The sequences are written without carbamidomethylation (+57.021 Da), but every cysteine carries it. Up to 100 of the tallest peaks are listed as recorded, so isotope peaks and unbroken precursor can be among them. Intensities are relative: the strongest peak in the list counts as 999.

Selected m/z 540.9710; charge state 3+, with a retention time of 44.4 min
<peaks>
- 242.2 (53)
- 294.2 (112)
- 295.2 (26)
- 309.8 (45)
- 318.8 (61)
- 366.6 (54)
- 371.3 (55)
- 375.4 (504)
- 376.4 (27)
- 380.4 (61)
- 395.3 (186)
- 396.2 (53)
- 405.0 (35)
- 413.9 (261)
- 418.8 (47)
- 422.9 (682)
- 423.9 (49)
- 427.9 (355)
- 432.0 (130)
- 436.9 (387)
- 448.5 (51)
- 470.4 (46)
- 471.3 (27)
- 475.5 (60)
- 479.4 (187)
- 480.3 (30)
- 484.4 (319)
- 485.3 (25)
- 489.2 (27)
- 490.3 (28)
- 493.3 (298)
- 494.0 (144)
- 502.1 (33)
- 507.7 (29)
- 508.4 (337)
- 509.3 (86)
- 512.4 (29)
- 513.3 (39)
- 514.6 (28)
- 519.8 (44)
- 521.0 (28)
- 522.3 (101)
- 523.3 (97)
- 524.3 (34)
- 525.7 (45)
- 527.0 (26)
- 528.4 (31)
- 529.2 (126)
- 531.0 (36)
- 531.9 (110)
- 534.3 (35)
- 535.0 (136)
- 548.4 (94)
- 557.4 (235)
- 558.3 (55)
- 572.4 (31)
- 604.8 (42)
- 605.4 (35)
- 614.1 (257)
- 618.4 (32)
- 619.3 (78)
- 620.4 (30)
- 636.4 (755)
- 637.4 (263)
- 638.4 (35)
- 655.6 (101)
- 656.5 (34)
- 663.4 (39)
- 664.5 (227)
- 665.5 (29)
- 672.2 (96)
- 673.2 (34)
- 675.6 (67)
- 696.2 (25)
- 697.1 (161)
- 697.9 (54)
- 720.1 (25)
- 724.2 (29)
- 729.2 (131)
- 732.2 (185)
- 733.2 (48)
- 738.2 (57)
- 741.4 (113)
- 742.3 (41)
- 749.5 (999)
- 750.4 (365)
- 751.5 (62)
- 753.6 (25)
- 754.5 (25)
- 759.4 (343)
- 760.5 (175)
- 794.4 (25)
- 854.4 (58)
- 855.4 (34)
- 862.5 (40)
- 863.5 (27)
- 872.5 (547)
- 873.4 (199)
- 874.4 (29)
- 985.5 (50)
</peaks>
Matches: {"TGIREDSILQLTFK": "99%"}
Theoretical neutral mass: 1619.8883 Da
Bonds covered: 7 of 13
Precursor neutral mass: 1619.891 Da
Peak identities: 294.2 = y2, 395.3 = y3, 508.4 = y4, 636.4 = y5, 749.5 = y6, 375.4 = y6²⁺, 862.5 = y7, 432.0 = y7²⁺, 732.2 = y12²⁺, 759.4 = b7, 872.5 = b8, 436.9 = b8²⁺, 985.5 = b9, 493.3 = b9²⁺, 614.1 = b11²⁺, 664.5 = b12²⁺, 490.3 = y4-H2O, 618.4 = y5-H2O, 422.9 = y7-H2O²⁺, 741.4 = b7-H2O, 427.9 = b8-H2O²⁺, 484.4 = b9-H2O²⁺, 548.4 = b10-H2O²⁺, 655.6 = b12-H2O²⁺, 557.4 = b5 or b10²⁺, 535.0 = precursor-H2O³⁺, 396.2 = y3 13C, 509.3 = y4 13C, 637.4 = y5 13C, 750.4 = y6 13C, 863.5 = y7 13C, 873.4 = b8 13C

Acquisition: Conditions of this sample: run type: standard; material: synthetic tryptic peptide pool. Mass spectrometer Orbitrap Fusion ETD, fragmentation CID. Fragment tolerance: 0.5 m/z. The sample consists of synthetic peptides.